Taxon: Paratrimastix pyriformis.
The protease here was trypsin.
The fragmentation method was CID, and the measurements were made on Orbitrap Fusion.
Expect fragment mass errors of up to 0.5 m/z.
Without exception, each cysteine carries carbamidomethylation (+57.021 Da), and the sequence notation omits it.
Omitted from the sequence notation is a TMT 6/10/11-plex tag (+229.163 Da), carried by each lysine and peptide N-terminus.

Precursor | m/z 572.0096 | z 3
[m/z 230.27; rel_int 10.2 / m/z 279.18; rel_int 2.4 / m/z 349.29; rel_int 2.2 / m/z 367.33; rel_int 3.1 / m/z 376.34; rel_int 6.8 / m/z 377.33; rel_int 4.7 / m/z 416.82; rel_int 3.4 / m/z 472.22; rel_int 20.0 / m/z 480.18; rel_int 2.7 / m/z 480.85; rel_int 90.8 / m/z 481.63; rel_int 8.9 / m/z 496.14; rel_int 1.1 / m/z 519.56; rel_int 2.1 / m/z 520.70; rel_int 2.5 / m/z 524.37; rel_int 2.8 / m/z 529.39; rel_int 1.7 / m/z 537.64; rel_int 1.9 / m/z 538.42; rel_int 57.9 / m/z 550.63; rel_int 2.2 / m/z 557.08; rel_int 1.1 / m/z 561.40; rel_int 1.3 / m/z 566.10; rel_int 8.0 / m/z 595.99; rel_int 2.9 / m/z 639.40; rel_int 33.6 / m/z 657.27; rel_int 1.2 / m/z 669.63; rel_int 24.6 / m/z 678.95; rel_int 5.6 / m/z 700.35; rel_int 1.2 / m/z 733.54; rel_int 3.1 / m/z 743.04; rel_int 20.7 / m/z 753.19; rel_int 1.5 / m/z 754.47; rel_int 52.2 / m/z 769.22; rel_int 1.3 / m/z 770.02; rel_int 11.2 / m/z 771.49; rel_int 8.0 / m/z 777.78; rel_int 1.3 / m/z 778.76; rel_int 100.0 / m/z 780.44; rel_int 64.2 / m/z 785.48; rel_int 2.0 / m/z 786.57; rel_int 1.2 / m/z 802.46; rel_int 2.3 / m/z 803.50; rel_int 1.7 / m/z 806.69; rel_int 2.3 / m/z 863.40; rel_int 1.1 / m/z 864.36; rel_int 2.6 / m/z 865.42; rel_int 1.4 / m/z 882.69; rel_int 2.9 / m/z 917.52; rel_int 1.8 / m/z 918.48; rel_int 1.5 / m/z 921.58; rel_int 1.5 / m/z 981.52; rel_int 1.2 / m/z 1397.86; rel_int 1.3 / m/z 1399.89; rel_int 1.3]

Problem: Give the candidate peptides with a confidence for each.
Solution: FFDDQVKK (confidence 99%)

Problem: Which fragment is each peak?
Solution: 376.34 y1, 733.54 y2, 367.33 y2^2, 416.82 y3^2, 480.85 y4^2, 538.42 y5^2, 595.99 y6^2, 669.63 y7^2, 377.33 b1, 524.37 b2, 639.40 b3, 754.47 b4, 981.52 b6, 349.29 a1, 472.22 y4-H2O^2 or y4-NH3^2, 566.10 precursor-H2O^3